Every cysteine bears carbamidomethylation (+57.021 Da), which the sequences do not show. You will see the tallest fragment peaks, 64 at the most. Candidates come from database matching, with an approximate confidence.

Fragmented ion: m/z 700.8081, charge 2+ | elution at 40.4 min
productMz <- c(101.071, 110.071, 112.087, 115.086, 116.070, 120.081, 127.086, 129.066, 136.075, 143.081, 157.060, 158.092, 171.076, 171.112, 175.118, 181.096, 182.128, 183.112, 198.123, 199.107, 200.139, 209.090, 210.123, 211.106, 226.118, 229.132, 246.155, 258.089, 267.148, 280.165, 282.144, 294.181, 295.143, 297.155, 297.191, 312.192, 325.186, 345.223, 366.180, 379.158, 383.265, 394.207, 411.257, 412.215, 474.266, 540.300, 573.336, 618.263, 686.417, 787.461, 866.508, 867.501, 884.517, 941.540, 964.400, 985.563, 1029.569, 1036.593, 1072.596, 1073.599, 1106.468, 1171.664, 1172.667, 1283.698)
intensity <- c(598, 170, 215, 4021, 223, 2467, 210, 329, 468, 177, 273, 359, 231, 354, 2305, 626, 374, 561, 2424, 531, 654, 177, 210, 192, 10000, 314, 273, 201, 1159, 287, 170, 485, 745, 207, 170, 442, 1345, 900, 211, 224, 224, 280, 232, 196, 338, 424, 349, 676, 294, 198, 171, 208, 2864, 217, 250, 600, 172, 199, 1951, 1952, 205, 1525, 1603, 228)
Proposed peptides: {"FFAASCVPCADR": "toss-up, 50%"}
Measured neutral mass: 1399.602 Da
Marked peaks: 175.12 y1 | 618.26 y5 | 964.40 y8 | 1106.47 y10 | 295.14 b2 | 366.18 b3 | 158.09 y1-17 | 267.15 a2 | 112.09 imm. R-17 | 120.08 imm. F

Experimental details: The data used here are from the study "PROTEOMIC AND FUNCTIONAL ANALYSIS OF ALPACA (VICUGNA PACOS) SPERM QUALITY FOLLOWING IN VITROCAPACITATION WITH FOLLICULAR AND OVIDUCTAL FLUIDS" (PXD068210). The origin of the sample is Vicugna pacos. Experimental condition: material: follicular fluid; time: preovulatory (7-9 mm follicles). Protease used: trypsin. Mass spectrometer: Q Exactive. Fragmentation method: HCD.